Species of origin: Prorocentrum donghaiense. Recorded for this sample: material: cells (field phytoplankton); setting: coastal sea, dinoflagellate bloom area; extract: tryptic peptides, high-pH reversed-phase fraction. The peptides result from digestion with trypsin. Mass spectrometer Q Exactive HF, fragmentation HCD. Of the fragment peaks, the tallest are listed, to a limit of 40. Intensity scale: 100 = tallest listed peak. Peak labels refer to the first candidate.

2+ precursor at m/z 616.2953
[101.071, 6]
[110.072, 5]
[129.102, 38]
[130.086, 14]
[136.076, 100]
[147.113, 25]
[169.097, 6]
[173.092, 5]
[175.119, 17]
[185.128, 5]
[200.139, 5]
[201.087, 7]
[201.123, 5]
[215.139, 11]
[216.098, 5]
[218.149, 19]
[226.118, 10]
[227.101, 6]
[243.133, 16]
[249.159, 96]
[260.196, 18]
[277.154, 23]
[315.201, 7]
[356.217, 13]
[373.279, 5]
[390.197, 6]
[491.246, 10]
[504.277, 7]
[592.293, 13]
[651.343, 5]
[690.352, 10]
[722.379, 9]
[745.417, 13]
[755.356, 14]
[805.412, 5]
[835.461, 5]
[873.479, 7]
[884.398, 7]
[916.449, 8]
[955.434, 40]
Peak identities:
147.113	y1 +K
218.149	y2 +A
390.197	y4 +GD
491.246	y5 +T
592.293	y6 +T
755.356	y7 +Y
884.398	y8 +E
955.434	y9 +A
277.154	b2 +YI
129.102	y1-H2O
130.086	y1-NH3
200.139	y2-H2O
201.123	y2-NH3
249.159	a2
173.092	internal-AE-CO
185.128	internal-IA
201.087	internal-AE
136.076	imm. Y
Top candidate: YIAEYTTGDAK (90%)
Modifications: none; Formula: C55H82N12O20; Calculated mass: 1230.5768 Da; Precursor error: -0.6 ppm; Share of listed intensity explained: 69%; Bonds covered: 8 of 10; Measured neutral mass: 1230.576 Da; Order not fixed by the main ion series: Y1-I2, G8-D9